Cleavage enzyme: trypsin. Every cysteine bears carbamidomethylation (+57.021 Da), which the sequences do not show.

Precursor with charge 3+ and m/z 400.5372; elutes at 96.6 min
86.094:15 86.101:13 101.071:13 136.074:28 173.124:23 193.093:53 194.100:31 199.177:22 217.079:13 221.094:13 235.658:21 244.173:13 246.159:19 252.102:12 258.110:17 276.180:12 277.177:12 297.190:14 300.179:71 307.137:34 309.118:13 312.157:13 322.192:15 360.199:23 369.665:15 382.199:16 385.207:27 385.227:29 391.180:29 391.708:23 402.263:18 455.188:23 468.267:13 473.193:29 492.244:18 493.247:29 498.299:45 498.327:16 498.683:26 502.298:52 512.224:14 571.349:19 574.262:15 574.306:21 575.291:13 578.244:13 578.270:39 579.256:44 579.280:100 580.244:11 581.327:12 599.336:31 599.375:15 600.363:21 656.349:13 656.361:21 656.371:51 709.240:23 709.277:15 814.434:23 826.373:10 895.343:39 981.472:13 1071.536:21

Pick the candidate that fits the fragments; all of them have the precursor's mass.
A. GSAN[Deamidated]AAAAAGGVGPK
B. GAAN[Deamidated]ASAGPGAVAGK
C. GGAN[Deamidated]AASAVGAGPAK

Answer: B, GAAN[Deamidated]ASAGPGAVAGK. b and y ions with a match: 2 for A, 7 for B and 1 for C.

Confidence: 0.85
Peak annotations: 502.298 is y6, 300.179 is y7++, 656.371 is y8, 814.434 is y10, 1071.536 is y13, 473.193 is b6, 826.373 is b11, 492.244 is y12-NH3++, 455.188 is b6-H2O, 101.071 is a2, 258.110 is int. AAN[Deamidated]